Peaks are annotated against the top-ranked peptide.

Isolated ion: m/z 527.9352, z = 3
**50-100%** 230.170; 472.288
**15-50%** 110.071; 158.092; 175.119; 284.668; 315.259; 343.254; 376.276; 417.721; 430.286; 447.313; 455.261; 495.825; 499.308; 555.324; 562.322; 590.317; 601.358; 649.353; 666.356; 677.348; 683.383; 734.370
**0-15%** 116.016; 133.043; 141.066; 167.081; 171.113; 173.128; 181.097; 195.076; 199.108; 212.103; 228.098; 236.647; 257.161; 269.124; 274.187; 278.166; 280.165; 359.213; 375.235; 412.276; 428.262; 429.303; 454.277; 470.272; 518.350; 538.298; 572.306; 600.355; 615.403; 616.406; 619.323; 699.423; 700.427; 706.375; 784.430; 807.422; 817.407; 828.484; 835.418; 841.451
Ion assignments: 133.043 -> immonium C(cam) | 158.092 -> y1-17 | 171.113 -> internal PT-28 | 175.119 -> y1 | 181.097 -> internal PT-18 | 199.108 -> internal PT | 230.170 -> whole tag | 236.647 -> y4^2 | 257.161 -> y2-17 | 274.187 -> y2 | 315.259 -> a1 | 343.254 -> b1 | 375.235 -> y3 | 412.276 -> b2-18 | 430.286 -> b2 | 454.277 -> y4-18 | 455.261 -> y4-17 | 472.288 -> y4 | 555.324 -> y5-64 | 562.322 -> a3 | 572.306 -> b3-18 | 590.317 -> b3 | 619.323 -> y5 | 649.353 -> a4 | 677.348 -> b4 | 683.383 -> y6-64 | 706.375 -> a5 | 734.370 -> b5 | 784.430 -> y7-64 | 807.422 -> a6 | 817.407 -> b6-18 | 835.418 -> b6 | 841.451 -> y8-64
Best candidate: [TMT6plex]-ISC[Carbamidomethyl]SGTQM[Oxidation]PTVR, 99%
Modified residues: a TMT 6/10/11-plex tag on the N-terminus, carbamidomethylation on C3 and oxidation on M8
Chemical formula: C61[13C]4H113N18[15N]O22S2
Precursor error: -1.0 ppm
Share of listed intensity explained: 67%
Backbone bonds with an ion: 11 of 11
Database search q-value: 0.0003
Order not fixed by the main ion series: none

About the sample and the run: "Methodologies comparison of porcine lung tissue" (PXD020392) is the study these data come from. The sample originates from Sus scrofa domesticus. Conditions of this sample: material: lung tissue; tmt mix: control and hydrogen sulfide inhalation lung samples; fraction: fraction 4. Protease used: trypsin. Which instrument and fragmentation? Orbitrap Fusion Lumos and HCD.